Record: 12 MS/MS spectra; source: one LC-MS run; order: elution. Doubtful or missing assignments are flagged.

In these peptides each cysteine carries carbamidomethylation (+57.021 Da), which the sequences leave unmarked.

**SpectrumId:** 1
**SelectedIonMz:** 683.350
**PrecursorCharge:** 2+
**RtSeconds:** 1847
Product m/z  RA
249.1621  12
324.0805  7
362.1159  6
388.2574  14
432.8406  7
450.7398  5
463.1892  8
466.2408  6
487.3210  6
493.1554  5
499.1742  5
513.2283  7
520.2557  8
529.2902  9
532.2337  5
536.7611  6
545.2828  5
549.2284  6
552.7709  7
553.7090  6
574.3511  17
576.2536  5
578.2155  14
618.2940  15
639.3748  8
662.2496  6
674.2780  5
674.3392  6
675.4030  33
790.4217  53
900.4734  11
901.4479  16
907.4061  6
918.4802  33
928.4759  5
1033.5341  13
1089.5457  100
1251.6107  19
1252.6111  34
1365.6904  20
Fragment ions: a2 249.1621 | y3 388.2574 | y8-18^2 450.7398 | internal YGNQ 463.1892 | y4 487.3210 | y10-17^2 536.7611 | y10^2 545.2828 | y5 574.3511 | y11-17^2 618.2940 | b6-17 674.2780 | prec-18^2 674.3392 | y6 675.4030 | y7 790.4217 | y8-18 900.4734 | y8-17 901.4479 | y8 918.4802 | y10 1089.5457 | y11 1252.6111 | prec 1365.6904
Shortlist:
1. IYGNQDTSVQLK, 99%
Protein: Inter-alpha-trypsin inhibitor heavy chain 2 (ITIH2, A0AAA9RW75)
Protein positions: 549-560
Species: Bos taurus
Order not shown by the fragments: G3-N4, Q10-K12

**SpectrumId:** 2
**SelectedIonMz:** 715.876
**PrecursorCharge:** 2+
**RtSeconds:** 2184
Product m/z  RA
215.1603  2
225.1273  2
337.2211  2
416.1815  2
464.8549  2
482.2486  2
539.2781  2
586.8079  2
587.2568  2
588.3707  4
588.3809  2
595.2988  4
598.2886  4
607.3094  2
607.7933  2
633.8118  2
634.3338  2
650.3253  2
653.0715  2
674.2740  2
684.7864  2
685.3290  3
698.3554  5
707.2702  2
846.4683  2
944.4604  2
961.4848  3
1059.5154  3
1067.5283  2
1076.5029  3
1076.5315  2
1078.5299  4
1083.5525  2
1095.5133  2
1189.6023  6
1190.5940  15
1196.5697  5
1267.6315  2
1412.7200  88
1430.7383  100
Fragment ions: b2-17 225.1273 | b3-18 337.2211 | y5 588.3809 | y10^2 595.2988 | b10^2 607.3094 | b11-18^2 633.8118 | y7 846.4683 | y8-17 944.4604 | y8 961.4848 | y9-17 1059.5154 | y9 1076.5315 | b9-17 1095.5133 | y10 1189.6023 | b10-17 1196.5697 | b11-17 1267.6315 | prec 1430.7383
Shortlist:
1. QLLDDEERLTAK, 90%
Protein: Extended synaptotagmin-1 (ESYT1, A0AAF6DMB5)
Protein positions: 111-122
Species: Bos taurus
Order not shown by the fragments: Q1-L2, R8-T10, A11-K12

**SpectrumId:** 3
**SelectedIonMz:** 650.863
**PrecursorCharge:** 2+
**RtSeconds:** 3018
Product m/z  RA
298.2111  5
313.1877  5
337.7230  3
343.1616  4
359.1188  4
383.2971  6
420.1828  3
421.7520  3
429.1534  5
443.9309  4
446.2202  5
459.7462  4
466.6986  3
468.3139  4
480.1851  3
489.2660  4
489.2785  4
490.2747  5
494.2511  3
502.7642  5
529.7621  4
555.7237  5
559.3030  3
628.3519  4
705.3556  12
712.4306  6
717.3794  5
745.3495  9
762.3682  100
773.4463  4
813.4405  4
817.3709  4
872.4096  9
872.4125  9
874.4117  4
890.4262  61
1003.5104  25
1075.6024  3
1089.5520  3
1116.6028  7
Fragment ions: b3 298.2111 | internal LLLQ 468.3139 | y4 489.2785 | y6 705.3556 | y7-17 745.3495 | y7 762.3682 | y8-18 872.4125 | y8 890.4262 | y9 1003.5104 | y10 1116.6028
Shortlist:
1. ALLLQGTDSLNR, 99%
Protein: Vesicle transport through interaction with t-SNAREs homolog 1B (VTI1B, Q2KIU0)
Protein positions: 130-141
Species: Bos taurus
Order not shown by the fragments: A1-L2, T7-D8, S9-R12

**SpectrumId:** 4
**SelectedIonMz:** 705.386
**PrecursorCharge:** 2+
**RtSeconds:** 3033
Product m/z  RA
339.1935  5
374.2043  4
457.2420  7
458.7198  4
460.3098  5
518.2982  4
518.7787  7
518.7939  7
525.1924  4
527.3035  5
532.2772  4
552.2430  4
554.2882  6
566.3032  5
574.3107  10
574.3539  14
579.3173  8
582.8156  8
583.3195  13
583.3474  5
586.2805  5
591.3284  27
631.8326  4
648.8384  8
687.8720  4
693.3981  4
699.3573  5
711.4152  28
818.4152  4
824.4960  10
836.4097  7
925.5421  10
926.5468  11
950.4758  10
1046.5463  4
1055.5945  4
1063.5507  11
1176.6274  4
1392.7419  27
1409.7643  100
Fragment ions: y4 460.3098 | y9-18^2 518.2982 | y9-17^2 518.7939 | y9^2 527.3035 | b9^2 532.2772 | y5 574.3539 | y10-17^2 582.8156 | b5 586.2805 | y10^2 591.3284 | y11^2 648.8384 | y6-18 693.3981 | b6 699.3573 | y6 711.4152 | b7-18 818.4152 | y7 824.4960 | b7 836.4097 | y8 925.5421 | y8 13C 926.5468 | b8 950.4758 | b9 1063.5507 | b10 1176.6274 | prec 1409.7643
Shortlist:
1. LDQQTLHNLLSK, 99%
Protein: Origin recognition complex subunit 2 (ORC2, A6QNM3)
Protein positions: 268-279
Species: Bos taurus
Order not shown by the fragments: S11-K12

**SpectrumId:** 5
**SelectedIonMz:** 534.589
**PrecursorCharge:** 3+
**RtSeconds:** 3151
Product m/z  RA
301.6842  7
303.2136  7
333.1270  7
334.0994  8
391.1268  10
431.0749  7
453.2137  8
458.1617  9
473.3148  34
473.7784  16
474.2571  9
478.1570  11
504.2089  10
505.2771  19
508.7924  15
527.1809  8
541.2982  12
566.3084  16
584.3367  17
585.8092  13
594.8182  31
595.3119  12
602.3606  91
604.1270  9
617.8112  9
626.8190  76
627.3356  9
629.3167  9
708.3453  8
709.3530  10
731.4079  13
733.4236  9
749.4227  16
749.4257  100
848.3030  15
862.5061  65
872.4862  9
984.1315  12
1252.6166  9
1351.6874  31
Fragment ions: y5^2 301.6842 | y2 303.2136 | internal GDAM[+15.9949] 391.1268 | y4 473.3148 | y8^2 505.2771 | y11-64^2 594.8182 | y5 602.3606 | y11-18^2 617.8112 | y11^2 626.8190 | y12^2 708.3453 | y6-18 731.4079 | y6 749.4257 | y7 862.5061 | y11 1252.6166 | y12-64 1351.6874
Shortlist:
1. EGYGDAM[+15.9949]LFEGLRK, 99%
Protein: Protein-arginine deiminase (PADI6, A0AAA9TGP5)
Protein positions: 514-527
Species: Bos taurus
Order not shown by the fragments: E1-G2, G4-A6, G11-L12, R13-K14

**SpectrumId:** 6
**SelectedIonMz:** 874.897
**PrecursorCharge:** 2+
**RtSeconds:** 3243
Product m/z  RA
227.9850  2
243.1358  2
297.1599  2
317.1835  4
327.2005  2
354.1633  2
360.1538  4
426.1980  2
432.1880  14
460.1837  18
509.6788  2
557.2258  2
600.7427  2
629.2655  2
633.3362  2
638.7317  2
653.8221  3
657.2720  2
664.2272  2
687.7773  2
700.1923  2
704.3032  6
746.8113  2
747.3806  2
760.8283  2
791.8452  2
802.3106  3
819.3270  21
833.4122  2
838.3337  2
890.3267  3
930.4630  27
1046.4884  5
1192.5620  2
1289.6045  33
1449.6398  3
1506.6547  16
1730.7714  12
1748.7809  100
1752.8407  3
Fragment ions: b2 243.1358 | internal PFD 360.1538 | a4 432.1880 | b4 460.1837 | b6 704.3032 | b7 819.3270 | y8 833.4122 | y9 930.4630 | y11 1192.5620 | y12 1289.6045 | y13 1449.6398 | y14 1506.6547 | prec 1748.7809
Shortlist:
1. LEGCPFDPSNGADLTR, 90%
Protein: NLR family pyrin domain containing 8 (NLRP8, E1BL33)
Protein positions: 797-812
Species: Bos taurus
Order not shown by the fragments: L1-E2, S9-R16

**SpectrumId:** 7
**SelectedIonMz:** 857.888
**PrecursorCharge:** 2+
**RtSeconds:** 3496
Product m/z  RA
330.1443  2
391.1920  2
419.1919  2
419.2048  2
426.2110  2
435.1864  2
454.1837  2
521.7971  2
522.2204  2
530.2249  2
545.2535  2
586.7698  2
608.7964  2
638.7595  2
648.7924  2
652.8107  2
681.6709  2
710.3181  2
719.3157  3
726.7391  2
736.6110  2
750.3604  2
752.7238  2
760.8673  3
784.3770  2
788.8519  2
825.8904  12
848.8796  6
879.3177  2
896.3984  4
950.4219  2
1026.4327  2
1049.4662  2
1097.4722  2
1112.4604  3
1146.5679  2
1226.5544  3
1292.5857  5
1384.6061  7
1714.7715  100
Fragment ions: b4 419.1919 | y11^2 648.7924 | prec-64^2 825.8904 | prec-18^2 848.8796 | b9 950.4219 | y9 1112.4604 | b12 1292.5857 | prec 1714.7715
Shortlist:
1. MSLSALSEMARDEM[+15.9949]K, 70%
2. MSLSALSEM[+15.9949]ARDEMK, 20%
The peaks do not settle the modification site.
Protein: NACHT, LRR and PYD domains-containing protein 5 (NLRP5, Q647I9)
Protein positions: 82-96
Species: Bos taurus

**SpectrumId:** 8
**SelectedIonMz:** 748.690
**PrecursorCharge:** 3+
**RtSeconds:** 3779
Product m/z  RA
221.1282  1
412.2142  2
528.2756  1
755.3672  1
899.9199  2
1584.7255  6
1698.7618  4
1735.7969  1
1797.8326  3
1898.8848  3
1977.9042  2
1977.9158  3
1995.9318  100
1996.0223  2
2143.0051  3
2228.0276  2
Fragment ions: a2 221.1282 | internal PTVN 412.2142 | b5-18 528.2756 | y7 755.3672 | y15 1584.7255 | y16 1698.7618 | y17 1797.8326 | y18 1898.8848 | y19-18 1977.9158 | y19 1995.9318 | y20 2143.0051
Shortlist:
1. TFPTVNPSTGDVICHVAEGDK, 90%
Protein: Aldehyde dehydrogenase, mitochondrial (ALDH2, P20000)
Protein positions: 56-76
Species: Bos taurus
Order not shown by the fragments: P7-C14, H15-K21

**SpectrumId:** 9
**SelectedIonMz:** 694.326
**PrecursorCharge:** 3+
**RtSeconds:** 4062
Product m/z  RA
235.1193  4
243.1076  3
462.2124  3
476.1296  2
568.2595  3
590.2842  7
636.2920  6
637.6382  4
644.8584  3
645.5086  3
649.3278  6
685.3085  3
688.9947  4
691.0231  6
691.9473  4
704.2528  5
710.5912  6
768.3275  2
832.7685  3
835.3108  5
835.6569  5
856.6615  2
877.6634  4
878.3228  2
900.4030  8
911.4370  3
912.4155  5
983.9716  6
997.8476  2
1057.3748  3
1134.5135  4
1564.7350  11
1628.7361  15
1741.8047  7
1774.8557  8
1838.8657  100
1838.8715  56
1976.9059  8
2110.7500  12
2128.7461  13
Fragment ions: b3 243.1076 | y4 462.2124 | y5 590.2842 | y7 900.4030 | y15-17^2 911.4370 | y17^2 983.9716 | y9 1134.5135 | y13-64 1564.7350 | y13 1628.7361 | y14 1741.8047 | y15 1838.8715
Shortlist:
1. NGAPIIM[+15.9949]SFPHFYQADEK, 90%
Protein: SCARB2 protein (SCARB2, A6QQP4)
Protein positions: 331-348
Species: Bos taurus
Order not shown by the fragments: G2-A3, I6-F9, P10-H11, F12-Y13, A15-K18

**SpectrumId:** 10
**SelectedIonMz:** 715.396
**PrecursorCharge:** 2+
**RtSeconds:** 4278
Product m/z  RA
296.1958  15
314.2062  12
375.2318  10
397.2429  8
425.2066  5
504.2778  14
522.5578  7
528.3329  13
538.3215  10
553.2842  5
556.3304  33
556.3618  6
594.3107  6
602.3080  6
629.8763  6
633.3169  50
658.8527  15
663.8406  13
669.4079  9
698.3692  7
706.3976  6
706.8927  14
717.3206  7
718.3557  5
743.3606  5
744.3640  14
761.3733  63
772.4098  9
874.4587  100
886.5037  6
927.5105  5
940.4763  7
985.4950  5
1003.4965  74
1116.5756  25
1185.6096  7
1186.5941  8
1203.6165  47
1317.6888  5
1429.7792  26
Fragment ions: b3-18 296.1958 | b3 314.2062 | y3 375.2318 | y4 504.2778 | a5 528.3329 | b5-18 538.3215 | b5 556.3304 | y10^2 602.3080 | y5 633.3169 | y11^2 658.8527 | b6 669.4079 | prec-18^2 706.3976 | y6-18 743.3606 | y6 761.3733 | y7 874.4587 | y8-18 985.4950 | y8 1003.4965 | y9 1116.5756 | y10-18 1185.6096 | y10-17 1186.5941 | y10 1203.6165 | prec 1429.7792
Shortlist:
1. LLSLELQEELSR, 99%
Protein: Protein canopy homolog 4 (CNPY4, Q3SWX1)
Protein positions: 42-53
Species: Bos taurus
Order not shown by the fragments: L10-R12

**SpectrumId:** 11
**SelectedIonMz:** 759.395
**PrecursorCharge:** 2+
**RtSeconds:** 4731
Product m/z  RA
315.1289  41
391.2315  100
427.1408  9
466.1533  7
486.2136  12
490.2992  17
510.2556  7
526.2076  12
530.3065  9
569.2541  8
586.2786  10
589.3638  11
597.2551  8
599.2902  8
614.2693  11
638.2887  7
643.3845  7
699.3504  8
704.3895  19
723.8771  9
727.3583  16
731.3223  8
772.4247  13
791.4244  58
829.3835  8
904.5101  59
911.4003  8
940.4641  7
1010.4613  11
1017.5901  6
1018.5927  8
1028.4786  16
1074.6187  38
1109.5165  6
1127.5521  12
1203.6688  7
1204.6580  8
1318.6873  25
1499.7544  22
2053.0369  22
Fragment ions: b3 315.1289 | y3 391.2315 | b4-17 427.1408 | y4 490.2992 | a6 586.2786 | y5 589.3638 | b6-17 597.2551 | b6 614.2693 | y6 704.3895 | y13^2 723.8771 | b7 727.3583 | y7 791.4244 | y8 904.5101 | b9-18 911.4003 | b10-18 1010.4613 | y9 1017.5901 | b10 1028.4786 | y10 1074.6187 | b11 1127.5521 | y11 1203.6688 | y12 1318.6873
Shortlist:
1. AQDEGLLSDVVPFK, 99%
Protein: Trifunctional enzyme subunit beta, mitochondrial (HADHB, O46629)
Protein positions: 256-269
Species: Bos taurus
Order not shown by the fragments: P12-K14

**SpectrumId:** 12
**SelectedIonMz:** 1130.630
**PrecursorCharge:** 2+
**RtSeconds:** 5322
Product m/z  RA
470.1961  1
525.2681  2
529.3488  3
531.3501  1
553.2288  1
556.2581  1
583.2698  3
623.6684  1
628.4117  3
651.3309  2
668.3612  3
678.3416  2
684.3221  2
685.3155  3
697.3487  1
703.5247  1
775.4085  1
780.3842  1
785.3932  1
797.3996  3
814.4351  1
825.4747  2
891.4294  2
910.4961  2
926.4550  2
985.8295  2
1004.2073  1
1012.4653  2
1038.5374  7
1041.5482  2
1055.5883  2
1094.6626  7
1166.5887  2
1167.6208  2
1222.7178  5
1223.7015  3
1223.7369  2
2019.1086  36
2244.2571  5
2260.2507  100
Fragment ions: y4 529.3488 | internal PEDIT 556.2581 | b5 583.2698 | y5 628.4117 | b6-18 678.3416 | b7 797.3996 | b9 1038.5374 | y9 1094.6626 | b10 1166.5887 | y10 1222.7178 | y17 2019.1086 | prec 2260.2507
Shortlist:
1. LQPEDITQIQPQQLVLQLR, 90%
Protein: Integrin beta-1 (ITGB1, P53712)
Protein positions: 106-124
Species: Bos taurus
Order not shown by the fragments: L1-Q2, P3-D5, I6-T7, Q8-I9, P11-L14, L16-R19

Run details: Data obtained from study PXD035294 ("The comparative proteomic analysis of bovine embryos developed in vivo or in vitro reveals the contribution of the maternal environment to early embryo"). Organism of origin: Bos taurus. The study compares the proteome of bovine embryos developed in vivo (recovered from superovulated, inseminated donors) with embryos produced in vitro, to assess the maternal contribution to early development. Pools of 4 grade-1 embryos at five stages (4-6 cell, 8-12 cell, morula, compact morula, blastocyst) were analysed by label-free quantitative nanoLC-MS/MS, with 3-4 pools per origin and stage. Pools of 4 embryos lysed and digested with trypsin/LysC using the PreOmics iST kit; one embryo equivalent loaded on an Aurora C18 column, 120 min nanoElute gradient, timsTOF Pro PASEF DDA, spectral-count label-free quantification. Proteolysis was carried out with trypsin. For these measurements the instrument was timsTOF.